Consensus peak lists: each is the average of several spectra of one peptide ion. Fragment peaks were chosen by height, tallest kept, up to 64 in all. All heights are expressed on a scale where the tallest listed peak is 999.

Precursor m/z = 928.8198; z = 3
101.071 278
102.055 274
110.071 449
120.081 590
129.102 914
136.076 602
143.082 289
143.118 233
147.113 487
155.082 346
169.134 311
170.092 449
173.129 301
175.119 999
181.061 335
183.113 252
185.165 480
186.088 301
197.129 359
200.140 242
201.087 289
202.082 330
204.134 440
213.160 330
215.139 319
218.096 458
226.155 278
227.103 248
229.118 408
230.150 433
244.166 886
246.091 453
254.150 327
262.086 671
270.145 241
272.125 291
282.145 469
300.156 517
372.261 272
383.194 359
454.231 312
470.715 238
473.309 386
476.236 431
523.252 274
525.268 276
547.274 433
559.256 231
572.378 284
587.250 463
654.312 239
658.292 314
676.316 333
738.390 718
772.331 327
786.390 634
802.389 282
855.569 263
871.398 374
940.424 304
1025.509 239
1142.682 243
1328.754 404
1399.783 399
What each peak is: 147.113 is y1 +K, 244.166 is y2 +P, 372.261 is y3 +K, 473.309 is y4 +T, 572.378 is y5 +V, 855.569 is y8 +GLL, 1142.682 is y11 +SAE, 1328.754 is y13 +GE, 1399.783 is y14 +A, 587.250 is b6, 658.292 is b7 +A, 772.331 is b8 +N, 871.398 is b9 +V, 129.102 is y1-H2O, 226.155 is y2-H2O, 523.252 is b6-CH4SO, 940.424 is b10-H2O, 559.256 is a6, 282.145 is internal-EGL-H2O, 300.156 is internal-EGL, 383.194 is internal-PEGV, 454.231 is internal-PEGVA, 102.055 is immonium E
Proposed peptide: M(+15.99)GPEGVANVSLSNIAGESAEGLLVTKPK
Confidence: fairly high
Mods: oxidation on M1 | Matched intensity: 36% | Protein: Leu/Ile/Val-binding protein (livJ, P0AD96) | Residues: 246-273 | Order not fixed by the main ion series: M1-V6, S10-I14, G16-E17, S18-E20, G21-L23

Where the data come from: The biological material was derived from Escherichia coli. Fragmentation by HCD.